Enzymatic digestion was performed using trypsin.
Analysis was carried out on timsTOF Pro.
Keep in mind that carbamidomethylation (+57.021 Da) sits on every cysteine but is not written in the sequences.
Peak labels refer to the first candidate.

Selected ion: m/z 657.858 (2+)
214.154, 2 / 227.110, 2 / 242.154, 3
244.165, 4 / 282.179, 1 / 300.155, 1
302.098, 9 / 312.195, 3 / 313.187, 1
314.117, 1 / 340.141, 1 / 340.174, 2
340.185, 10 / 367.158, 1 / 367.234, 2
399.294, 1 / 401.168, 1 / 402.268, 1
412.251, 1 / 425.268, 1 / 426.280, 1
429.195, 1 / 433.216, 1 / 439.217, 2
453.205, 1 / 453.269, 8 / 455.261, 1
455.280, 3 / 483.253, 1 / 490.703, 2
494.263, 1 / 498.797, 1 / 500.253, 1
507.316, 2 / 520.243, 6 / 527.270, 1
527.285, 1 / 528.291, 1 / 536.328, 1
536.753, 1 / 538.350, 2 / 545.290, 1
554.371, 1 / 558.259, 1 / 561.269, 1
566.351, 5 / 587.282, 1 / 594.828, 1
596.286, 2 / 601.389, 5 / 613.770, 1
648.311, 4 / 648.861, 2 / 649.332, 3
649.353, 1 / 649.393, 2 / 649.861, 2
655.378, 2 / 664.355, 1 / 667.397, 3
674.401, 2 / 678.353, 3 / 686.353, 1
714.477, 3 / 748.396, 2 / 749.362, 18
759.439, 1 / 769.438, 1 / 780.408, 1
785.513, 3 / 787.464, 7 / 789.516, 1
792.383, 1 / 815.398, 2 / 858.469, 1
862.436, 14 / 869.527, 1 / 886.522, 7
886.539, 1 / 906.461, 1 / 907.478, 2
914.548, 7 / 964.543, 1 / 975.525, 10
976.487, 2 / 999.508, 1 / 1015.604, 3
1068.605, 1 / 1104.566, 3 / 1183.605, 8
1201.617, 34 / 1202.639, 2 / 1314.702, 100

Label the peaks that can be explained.
340.185 [b3], 453.269 [b4], 566.351 [b5], 648.311 [y5], 649.393 [b6-18], 667.397 [b6], 749.362 [y6], 862.436 [y7], 975.525 [y8], 1104.566 [y9], 1183.605 [y10-18], 1201.617 [y10], 1314.702 [p]

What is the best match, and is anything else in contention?
- LPEIITQVMDR | 99%
Probable second peptide in the scan: GDEVEAIVLEIK [z=2] - 302.098 [b3], 401.168 [b4], 601.389 [y5], 714.477 [y6], 785.513 [y7], 914.548 [y8]